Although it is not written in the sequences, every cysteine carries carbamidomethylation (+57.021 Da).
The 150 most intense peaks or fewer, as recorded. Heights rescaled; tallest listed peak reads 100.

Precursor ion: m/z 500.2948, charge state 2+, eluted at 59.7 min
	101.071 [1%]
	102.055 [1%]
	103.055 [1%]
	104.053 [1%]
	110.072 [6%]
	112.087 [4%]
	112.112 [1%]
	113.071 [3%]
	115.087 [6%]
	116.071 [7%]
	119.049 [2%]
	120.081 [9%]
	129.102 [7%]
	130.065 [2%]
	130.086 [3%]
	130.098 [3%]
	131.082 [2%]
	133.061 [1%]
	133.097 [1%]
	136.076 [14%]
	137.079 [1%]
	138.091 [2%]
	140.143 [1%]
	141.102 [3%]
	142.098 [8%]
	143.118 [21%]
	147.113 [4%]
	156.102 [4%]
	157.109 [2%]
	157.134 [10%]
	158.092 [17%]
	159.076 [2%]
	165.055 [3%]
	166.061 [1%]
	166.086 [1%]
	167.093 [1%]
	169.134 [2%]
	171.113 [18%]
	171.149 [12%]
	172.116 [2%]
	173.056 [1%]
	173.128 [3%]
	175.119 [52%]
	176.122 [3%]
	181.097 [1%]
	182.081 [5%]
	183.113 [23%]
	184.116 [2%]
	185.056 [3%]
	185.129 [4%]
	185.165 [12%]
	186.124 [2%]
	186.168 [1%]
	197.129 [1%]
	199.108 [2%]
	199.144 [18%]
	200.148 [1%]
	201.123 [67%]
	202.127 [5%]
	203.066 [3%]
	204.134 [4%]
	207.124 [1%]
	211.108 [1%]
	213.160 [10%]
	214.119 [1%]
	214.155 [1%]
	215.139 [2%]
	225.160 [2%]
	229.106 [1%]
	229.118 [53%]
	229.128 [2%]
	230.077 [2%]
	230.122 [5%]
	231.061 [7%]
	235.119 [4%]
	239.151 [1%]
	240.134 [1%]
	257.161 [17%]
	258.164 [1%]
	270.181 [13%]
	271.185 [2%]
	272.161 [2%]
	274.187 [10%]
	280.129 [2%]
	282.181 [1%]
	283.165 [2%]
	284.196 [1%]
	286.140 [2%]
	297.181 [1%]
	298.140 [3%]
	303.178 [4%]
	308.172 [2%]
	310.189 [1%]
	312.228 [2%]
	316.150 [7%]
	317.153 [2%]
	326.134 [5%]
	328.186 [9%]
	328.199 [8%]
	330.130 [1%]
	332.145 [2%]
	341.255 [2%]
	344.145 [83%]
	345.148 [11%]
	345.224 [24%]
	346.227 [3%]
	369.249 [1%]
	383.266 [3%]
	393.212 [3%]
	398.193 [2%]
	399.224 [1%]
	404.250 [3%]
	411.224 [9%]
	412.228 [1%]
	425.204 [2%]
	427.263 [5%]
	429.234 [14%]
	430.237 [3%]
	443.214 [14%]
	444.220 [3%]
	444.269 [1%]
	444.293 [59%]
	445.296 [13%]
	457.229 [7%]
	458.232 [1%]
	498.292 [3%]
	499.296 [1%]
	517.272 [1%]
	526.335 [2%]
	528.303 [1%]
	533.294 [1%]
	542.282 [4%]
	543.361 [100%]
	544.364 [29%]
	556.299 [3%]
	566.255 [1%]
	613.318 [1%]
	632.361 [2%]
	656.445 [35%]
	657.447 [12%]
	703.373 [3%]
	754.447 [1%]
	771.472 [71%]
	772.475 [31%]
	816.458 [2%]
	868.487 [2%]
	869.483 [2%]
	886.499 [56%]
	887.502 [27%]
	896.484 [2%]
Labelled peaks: 543.36 (y5), 344.15 (b3), 771.47 (y7), 201.12 (a2), 444.29 (y4), 886.50 (y8), 229.12 (b2), 175.12 (y1), 656.45 (y6), 772.48 (y7 13C), 544.36 (y5 13C), 887.50 (y8 13C), 345.22 (y3), 143.12 (int. VA-CO), 171.11 (int. VA), 199.14 (int. VV), 257.16 (y2-NH3), 158.09 (y1-NH3), 443.21 (int. DDIV), 429.23 (a4), 270.18 (int. VVA), 445.30 (y4 13C), 657.45 (y6 13C), 185.17 (int. IV-CO), 171.15 (int. VV-CO), 345.15 (b3 13C), 213.16 (int. IV), 274.19 (y2), 328.19 (int. DIV), 328.20 (y3-NH3), 231.06 (int. DD), 316.15 (a3), 457.23 (b4), 230.12 (b2 13C), 202.13 (a2 13C), 427.26 (y4-NH3), 326.13 (b3-H2O), 112.09 (immonium R-NH3), 203.07 (int. DD-CO), 444.22 (int. DDIV 13C), 383.27 (int. IVVA), 430.24 (a4 13C), 346.23 (y3 13C), 556.30 (b5), 176.12 (y1 13C), 312.23 (int. IVV), 157.11 (y1-H2O), 868.49 (y8-H2O), 869.48 (y8-H2O 13C), 317.15 (a3 13C), 526.34 (y5-NH3), 172.12 (int. VA 13C), 271.19 (int. VVA 13C), 186.17 (int. IV-CO 13C), 200.15 (int. VV 13C), 258.16 (y2-NH3 13C), 754.45 (y7-NH3), 369.25 (int. VVAV), 528.30 (a5), 211.11 (b2-H2O), 458.23 (b4 13C)
First choice: IDDIVVAVR
Probability: 99%
PTMs: none; Chemical formula: C44H78N12O14; Calculated mass: 998.5760 Da; Error: -1.0 ppm; Bond coverage: 8 of 8; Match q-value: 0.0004; Neutral mass: 998.575 Da

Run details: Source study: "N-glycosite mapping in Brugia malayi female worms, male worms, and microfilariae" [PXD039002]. Sample organism: Brugia malayi. Conditions of this sample: material: microfilariae; time: microfilariae; treatment: PNGase F deglycosylation in 18O water; extract: total tryptic peptides (no enrichment). Cleavage enzyme: trypsin. The measurements used Q Exactive as the mass spectrometer and HCD for fragmentation.